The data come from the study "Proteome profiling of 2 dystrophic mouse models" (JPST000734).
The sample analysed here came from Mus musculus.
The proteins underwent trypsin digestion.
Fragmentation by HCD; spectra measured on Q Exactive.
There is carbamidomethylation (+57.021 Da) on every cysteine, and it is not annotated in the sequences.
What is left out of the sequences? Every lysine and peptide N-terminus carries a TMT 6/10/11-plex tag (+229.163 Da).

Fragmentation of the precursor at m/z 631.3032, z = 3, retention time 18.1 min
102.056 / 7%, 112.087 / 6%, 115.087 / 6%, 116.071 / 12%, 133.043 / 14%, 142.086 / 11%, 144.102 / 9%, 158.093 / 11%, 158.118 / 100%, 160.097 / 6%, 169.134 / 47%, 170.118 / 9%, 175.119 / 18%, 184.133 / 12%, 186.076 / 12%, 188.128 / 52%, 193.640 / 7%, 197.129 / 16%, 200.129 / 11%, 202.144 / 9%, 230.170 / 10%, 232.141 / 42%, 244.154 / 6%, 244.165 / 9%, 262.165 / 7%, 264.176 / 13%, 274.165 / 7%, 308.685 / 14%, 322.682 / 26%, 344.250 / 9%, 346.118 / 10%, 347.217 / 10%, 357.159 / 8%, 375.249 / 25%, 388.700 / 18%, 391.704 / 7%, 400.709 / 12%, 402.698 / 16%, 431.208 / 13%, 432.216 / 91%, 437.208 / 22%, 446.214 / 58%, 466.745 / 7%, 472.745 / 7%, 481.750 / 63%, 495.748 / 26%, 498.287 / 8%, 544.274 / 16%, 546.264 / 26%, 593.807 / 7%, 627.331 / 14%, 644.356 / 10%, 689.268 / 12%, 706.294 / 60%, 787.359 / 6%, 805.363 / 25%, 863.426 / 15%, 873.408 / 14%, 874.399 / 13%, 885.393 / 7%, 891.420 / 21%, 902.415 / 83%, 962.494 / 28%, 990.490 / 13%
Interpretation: REECSVPVCGQEGR (prob. 99%)
Chemical formula: C72[13C]4H127N24[15N]O27S2
Matched intensity: 56%
Backbone bonds with an ion: 10 of 13
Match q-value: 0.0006
Source protein: Prothrombin (F2, P19221)
Taxon: Mus musculus
Order not shown by the fragments: G10-E12
Fragment annotation: y1 (175.119), y2 (232.141), y5 (546.264), y6 (706.294), y7 (805.363), y8 (902.415), b1(2+) (193.640), b3 (644.356), b3(2+) (322.682), b4(2+) (402.698), b5 (891.420), b5(2+) (446.214), b6 (990.490), b6(2+) (495.748), b7(2+) (544.274), b8(2+) (593.807), y1-NH3 (158.093), y6-NH3 (689.268), y8-NH3 (885.393), b2-NH3 (498.287), b3-NH3 (627.331), b4-NH3 (787.359), b5-H2O (873.408), b5-NH3 (874.399), b5-H2O(2+) (437.208), a5 (863.426), a6 (962.494), VP-CO internal (169.134), VP internal (197.129), CGQ internal (346.118), PVC internal (357.159), immonium E (102.056), immonium R-NH3 (112.087), immonium C(cam) (133.043), cleaved tag (230.170)